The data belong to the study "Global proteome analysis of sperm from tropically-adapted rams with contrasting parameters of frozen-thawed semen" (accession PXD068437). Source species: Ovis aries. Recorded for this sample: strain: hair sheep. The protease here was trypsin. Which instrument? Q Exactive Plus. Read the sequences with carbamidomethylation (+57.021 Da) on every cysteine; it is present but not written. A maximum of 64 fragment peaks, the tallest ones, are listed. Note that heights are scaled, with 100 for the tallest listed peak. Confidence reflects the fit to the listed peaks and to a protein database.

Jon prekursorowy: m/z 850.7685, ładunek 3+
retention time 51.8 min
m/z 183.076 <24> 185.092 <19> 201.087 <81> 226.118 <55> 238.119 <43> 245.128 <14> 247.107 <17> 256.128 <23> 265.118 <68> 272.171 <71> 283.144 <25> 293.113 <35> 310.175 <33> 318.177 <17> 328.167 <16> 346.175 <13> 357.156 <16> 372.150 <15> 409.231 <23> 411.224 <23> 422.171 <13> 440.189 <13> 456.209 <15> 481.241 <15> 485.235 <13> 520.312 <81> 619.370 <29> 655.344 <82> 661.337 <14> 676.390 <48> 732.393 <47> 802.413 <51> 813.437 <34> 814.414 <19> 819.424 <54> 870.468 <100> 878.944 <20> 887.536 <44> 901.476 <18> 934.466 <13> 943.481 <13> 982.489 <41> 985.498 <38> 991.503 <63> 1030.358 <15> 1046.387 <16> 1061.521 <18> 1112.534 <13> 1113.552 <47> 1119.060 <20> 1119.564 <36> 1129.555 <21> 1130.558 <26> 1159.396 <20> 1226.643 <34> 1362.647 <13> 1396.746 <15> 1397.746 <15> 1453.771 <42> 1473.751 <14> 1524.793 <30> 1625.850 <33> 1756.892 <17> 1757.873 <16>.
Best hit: EAIPSAPQMTAGGLIQN(+0.98)GHGPLHPR [0.99]
Elemental formula: C110H176N34O34S
Monoisotopic mass: 2549.2809 Da
Mass error: +1.1 ppm
Matched intensity: 54%
Bonds covered: 18 of 24
Taxon: Ovis aries
Precursor neutral mass: 2549.284 Da
Order not fixed by the main ion series: E1-A2, S5-A6, P7-Q8, G13-L14, P21-L22, P24-R25
Ion assignments:
b2-H2O+	183.076
int(PS)	185.092
b2+	201.087
int(PQ)	226.118
int(PSA-H2O)	238.119
int(PSA)	256.128
y2+	272.171
y3+	409.231
b4+	411.224
int(PSAPQ)	481.241
y5+	619.370
y6+	676.390
y7+	813.437
y8+	870.468
y17++	878.944
y18-NH3++	934.466
y19-H2O++	982.489
y9+	985.498
y19++	991.503
y21-H2O++	1061.521
y10+	1113.552
y22++	1119.060
y22++ isotope	1119.564
y11+	1226.643
y13+	1396.746
y13+ isotope	1397.746
y14+	1453.771
y15+	1524.793
y16+	1625.850
y17+	1756.892